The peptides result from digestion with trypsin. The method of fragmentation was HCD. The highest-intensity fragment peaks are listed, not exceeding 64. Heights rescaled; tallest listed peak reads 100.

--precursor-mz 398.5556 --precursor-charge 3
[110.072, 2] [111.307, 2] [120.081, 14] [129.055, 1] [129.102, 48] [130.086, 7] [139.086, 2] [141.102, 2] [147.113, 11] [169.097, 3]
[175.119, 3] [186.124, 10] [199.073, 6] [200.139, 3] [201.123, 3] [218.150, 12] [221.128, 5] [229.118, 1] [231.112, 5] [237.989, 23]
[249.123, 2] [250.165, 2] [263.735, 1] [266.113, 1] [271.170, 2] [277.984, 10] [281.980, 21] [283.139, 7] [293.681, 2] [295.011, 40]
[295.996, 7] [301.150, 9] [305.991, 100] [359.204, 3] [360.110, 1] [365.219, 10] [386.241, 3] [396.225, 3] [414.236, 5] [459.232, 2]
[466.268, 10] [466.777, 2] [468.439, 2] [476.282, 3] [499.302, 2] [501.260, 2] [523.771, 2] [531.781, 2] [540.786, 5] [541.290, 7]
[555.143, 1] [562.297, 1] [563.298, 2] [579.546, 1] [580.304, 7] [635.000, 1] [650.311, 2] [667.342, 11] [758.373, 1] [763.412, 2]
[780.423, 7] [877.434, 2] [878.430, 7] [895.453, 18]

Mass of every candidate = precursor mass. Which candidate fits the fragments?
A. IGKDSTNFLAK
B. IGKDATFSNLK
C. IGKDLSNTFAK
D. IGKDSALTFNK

Answer: C, IGKDLSNTFAK. Totals of matched b and y ions: 7 for A, 5 for B, 10 for C and 6 for D.

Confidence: 0.99
Annotation: 120.081 is imm. F; 129.102 is y1-H2O; 130.086 is y1-NH3; 141.102 is b3-H2O++; 147.113 is y1; 200.139 is y2-H2O; 201.123 is y2-NH3; 218.150 is y2; 301.150 is int(GKD); 365.219 is y3; 386.241 is a4; 396.225 is b4-H2O; 414.236 is b4; 466.268 is y4; 531.781 is y10-H2O++; 540.786 is y10++; 562.297 is y5-H2O; 580.304 is y5; 650.311 is y6-NH3; 667.342 is y6; 763.412 is y7-NH3; 780.423 is y7; 877.434 is y8-H2O; 878.430 is y8-NH3; 895.453 is y8